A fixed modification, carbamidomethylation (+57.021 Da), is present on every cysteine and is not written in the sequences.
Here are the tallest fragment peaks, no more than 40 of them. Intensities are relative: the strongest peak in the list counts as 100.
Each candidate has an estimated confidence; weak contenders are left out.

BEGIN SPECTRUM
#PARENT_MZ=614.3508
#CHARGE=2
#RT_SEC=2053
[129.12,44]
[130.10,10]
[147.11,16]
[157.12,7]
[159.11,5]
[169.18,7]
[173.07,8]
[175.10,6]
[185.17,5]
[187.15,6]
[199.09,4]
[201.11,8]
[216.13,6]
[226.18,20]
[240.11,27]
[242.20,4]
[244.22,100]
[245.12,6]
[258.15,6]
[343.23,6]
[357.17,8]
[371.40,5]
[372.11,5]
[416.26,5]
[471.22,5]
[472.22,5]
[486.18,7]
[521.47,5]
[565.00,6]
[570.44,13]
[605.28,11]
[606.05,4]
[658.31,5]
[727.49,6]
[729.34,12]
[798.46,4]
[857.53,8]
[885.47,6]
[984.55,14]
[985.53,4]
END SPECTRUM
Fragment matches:
ion	m/z
y1	147.11
y2	244.22
y4	416.26
y6	658.31
y7	729.34
y8	857.53
y10^2	521.47
y11^2	565.00
b2	187.15
b3	258.15
b6	570.44
b10	984.55
y1-H2O	129.12
y2-H2O	226.18
b2-H2O	169.18
b3-H2O	240.11
a2	159.11
a4	343.23
parent-H2O^2	605.28
b10 13C	985.53
Putative peptide: VSALKALEGDPK (99%)
PTMs: none; Monoisotopic mass: 1226.6871 Da; Cleavages seen: 9 of 11; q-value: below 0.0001; Protein match: Elongation factor Tu (tuf, A0QS98); Position in protein: 174-185; Protein's organism: Mycolicibacterium smegmatis; Observed mass: 1226.687 Da

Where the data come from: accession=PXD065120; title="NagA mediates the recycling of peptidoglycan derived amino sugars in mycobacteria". This sample is of Mycolicibacterium smegmatis origin. Sample conditions: material: whole cells; medium: Middlebrook 7H9; time: mid-exponential phase (OD600 0.8); genotype: nagA deletion mutant. Digested with trypsin. MS instrument: Orbitrap Fusion. Fragment tolerance: 0.5 m/z.